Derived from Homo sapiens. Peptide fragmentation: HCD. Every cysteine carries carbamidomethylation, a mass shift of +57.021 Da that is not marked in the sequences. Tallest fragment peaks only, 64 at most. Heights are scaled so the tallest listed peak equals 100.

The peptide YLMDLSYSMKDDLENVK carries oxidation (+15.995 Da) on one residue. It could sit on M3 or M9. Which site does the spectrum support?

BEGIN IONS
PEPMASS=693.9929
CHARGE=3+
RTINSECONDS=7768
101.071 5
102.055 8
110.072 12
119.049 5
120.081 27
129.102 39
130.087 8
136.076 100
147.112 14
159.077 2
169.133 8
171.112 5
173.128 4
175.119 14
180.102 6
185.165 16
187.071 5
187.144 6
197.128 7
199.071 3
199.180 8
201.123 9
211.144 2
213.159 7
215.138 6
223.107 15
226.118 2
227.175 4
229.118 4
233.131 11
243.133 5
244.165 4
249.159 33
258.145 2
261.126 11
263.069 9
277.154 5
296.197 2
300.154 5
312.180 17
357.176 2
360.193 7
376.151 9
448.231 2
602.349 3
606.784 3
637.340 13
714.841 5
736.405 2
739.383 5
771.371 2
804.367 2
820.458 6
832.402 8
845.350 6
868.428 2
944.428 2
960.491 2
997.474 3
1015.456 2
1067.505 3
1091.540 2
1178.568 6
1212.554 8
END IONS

The location is M3: YLM[+15.9949]DLSYSMKDDLENVK. With the modification on M3 there is a fit to y12²⁺ at 714.841, y13²⁺ at 771.371 and y10 at 1178.568; with it on M9 there is not.

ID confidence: almost certain, 99%
Peak identities: 102.055: E immonium, 129.102: y1-H2O, 130.087: y1-NH3, 136.076: Y immonium, 147.112: y1, 249.159: a2, 277.154: b2, 357.176: LEN internal, 360.193: b3-CH4SO, 376.151: LM[+15.9949]D internal, 602.349: y5, 714.841: y12²⁺, 771.371: y13²⁺, 832.402: y7, 960.491: y8, 1091.540: y9, 1178.568: y10